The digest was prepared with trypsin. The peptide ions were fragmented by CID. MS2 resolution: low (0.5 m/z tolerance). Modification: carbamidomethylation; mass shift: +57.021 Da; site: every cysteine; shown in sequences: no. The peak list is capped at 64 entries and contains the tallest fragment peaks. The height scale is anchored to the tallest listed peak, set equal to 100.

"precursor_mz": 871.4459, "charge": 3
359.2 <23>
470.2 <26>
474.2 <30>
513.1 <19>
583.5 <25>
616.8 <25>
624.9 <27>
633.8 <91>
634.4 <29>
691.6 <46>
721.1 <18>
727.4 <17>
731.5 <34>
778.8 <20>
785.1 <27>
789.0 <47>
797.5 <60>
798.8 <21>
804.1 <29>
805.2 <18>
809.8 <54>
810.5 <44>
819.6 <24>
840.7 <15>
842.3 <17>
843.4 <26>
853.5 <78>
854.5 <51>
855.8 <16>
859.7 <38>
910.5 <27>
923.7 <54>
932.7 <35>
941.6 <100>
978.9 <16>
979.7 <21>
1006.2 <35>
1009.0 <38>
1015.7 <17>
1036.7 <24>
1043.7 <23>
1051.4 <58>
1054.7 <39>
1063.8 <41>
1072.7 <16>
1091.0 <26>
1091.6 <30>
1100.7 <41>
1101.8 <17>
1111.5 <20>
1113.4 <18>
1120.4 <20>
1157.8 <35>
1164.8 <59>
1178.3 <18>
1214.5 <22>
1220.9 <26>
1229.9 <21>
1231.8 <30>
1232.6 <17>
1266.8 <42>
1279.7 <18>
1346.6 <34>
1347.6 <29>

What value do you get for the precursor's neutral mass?
M = (m/z − 1.00728) × 3 = 2611.316 Da.

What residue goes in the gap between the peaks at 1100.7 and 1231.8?
Peak-to-peak difference 131.1; matches methionine (M), residue mass 131.0.

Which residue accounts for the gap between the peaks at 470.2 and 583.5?
The observed gap, 113.3, agrees with the residue mass of leucine or isoleucine (L/I), 113.1.

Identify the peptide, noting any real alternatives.
1) FLILDEPTNGMDPDGSIDVLTTIK(+8) [99%]

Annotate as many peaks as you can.
941.6 y18^2, 633.8 y12^2, 797.5 y7, 691.6 y13^2, 810.5 b7-18, 1266.8 y12, 1100.7 b10, 1063.8 y20^2, 1054.7 y10, 1006.2 y19^2, 731.5 b6, 1346.6 b12, 1231.8 b11, 1347.6 b12+i, 910.5 y8, 470.2 y4, 583.5 y5, 1036.7 y10-18, 1043.7 b9, 1229.9 b23^2, 979.7 y9-18, 1120.4 y21^2, 1101.8 b10+i, 1015.7 b19^2